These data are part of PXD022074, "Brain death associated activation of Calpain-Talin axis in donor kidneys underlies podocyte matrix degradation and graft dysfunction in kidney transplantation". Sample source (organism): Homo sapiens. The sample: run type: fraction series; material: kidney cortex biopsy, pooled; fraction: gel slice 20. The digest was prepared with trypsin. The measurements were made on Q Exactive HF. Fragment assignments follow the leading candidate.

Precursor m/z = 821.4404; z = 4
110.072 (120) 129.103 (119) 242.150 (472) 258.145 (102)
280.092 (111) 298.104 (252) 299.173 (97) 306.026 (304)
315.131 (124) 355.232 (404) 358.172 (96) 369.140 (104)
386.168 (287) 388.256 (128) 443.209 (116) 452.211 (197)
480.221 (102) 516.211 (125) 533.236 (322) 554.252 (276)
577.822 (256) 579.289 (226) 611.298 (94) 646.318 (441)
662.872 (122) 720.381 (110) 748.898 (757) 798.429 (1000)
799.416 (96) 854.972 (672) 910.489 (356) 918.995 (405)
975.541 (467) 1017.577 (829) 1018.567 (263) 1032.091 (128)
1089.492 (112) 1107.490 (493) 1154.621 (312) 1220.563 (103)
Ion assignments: y3 (388.256); y8 (1017.577); y9 (1154.621); y9 2+ (577.822); y11 2+ (662.872); y12 2+ (720.381); y13 2+ (748.898); y14 2+ (798.429); y15 2+ (854.972); y16 2+ (918.995); y17 2+ (975.541); y18 2+ (1032.091); b3 (315.131); b4 (386.168); b5 (533.236); b6 (646.318); b11 (1107.490); b12 (1220.563); y1-H2O (129.103); y2-NH3 (258.145); y16-NH3 2+ (910.489); b3-NH3 (298.104); b4-NH3 (369.140); b5-NH3 (516.211); b11-H2O (1089.492); a4 (358.172); internal LQ (242.150); internal ILQ (355.232); imm H (110.072)
Peptide matches:
* [Acetyl]-QSGAFLSTSEGLILQLVGDAVHPQFKEIQK 90%
Modified residues: acetylation on the N-terminus; Elemental formula: C148H236N38O46; Precursor error: +0.9 ppm; Share of listed intensity explained: 83%; Bonds covered: 16 of 29; Measured neutral mass: 3281.732 Da; Residues the ladder does not order: Q1-G3, S7-G11, A20-V21, P23-E27, I28-K30